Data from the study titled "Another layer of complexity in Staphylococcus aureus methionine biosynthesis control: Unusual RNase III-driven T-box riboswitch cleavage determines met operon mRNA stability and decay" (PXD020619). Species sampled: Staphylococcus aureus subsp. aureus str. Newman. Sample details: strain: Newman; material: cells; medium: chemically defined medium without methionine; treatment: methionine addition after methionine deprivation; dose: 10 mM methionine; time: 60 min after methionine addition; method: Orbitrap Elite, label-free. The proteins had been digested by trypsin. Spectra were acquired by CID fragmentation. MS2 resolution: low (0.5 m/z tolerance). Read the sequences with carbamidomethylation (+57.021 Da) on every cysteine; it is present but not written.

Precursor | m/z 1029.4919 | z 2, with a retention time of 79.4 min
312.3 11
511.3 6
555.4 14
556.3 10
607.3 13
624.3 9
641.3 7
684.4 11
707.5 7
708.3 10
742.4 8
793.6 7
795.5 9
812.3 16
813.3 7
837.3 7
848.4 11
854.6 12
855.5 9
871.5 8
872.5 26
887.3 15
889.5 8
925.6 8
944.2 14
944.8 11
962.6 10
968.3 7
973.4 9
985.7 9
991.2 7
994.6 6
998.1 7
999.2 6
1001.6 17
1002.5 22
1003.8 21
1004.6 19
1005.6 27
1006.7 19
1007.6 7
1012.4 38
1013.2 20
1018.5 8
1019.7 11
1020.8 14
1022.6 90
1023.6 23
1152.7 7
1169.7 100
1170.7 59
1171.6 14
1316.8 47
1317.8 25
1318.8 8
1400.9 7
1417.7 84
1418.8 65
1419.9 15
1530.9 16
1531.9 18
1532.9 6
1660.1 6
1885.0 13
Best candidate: GNNNQITFFPLQENEHR (confidence 0.99)
PTMs: none; Elemental formula: C89H132N28O29; Error: -1.1 ppm; Bonds covered: 11 of 16; Species: Staphylococcus aureus
Assigned peaks: 312.3 is y2, 511.3 is b5-NH3, 555.4 is y4, 624.3 is b6-NH3, 641.3 is b6, 684.4 is y5, 742.4 is b7, 795.5 is y6-NH3, 871.5 is b8-H2O, 872.5 is b8-NH3, 887.3 is y14²⁺, 889.5 is b8, 925.6 is y7, 944.2 is y15²⁺, 1005.6 is y8-NH3, 1006.7 is y8-NH3+i, 1018.5 is b9-H2O, 1020.8 is precursor-H2O²⁺, 1022.6 is y8, 1023.6 is y8+i, 1152.7 is y9-NH3, 1169.7 is y9, 1170.7 is y9+i, 1316.8 is y10, 1317.8 is y10+i, 1400.9 is y11-NH3, 1417.7 is y11, 1418.8 is y11+i, 1530.9 is y12, 1531.9 is y12+i